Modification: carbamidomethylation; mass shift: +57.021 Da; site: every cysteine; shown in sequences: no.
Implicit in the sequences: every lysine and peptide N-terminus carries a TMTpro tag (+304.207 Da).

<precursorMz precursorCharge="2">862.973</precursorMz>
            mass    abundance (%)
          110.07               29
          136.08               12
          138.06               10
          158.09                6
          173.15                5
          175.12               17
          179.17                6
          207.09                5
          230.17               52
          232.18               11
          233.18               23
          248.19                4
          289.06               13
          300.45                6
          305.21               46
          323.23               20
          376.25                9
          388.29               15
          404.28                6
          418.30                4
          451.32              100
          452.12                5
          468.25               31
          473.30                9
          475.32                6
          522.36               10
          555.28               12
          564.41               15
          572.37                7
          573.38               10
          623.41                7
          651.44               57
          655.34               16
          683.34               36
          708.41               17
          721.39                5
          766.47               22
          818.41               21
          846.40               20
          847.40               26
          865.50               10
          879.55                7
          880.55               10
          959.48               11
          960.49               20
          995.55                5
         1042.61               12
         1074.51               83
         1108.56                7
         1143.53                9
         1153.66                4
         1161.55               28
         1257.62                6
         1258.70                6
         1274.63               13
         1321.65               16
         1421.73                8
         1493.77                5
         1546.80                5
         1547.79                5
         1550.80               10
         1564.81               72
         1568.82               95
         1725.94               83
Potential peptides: {"M[Dioxidation]SQYLDSLK": "90%"}
Modifications: dioxidation on M1; Chemical formula: C63[13C]14H127N13[15N]4O24S; Monoisotopic mass: 1723.9312 Da; Cleavages seen: 8 of 8; Taxon: Homo sapiens; Residues whose order the peaks leave open: none
Ion assignments: 451.32 y1, 564.41 y2, 651.44 y3, 766.47 y4, 879.55 y5, 1042.61 y6, 468.25 b1, 555.28 b2, 683.34 b3, 846.40 b4, 959.48 b5, 1074.51 b6, 1161.55 b7, 1274.63 b8, 1143.53 b7-18, 655.34 a3, 818.41 a4, 136.08 immonium Y, 305.21 cleaved tag

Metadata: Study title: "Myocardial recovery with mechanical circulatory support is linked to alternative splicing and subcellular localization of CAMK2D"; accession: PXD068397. Sample: Homo sapiens. The proteins underwent trypsin digestion. Source instrument: Q Exactive HF-X. These are deconvoluted peaks, so an ion of higher charge, the precursor included, can appear at its 1+ m/z.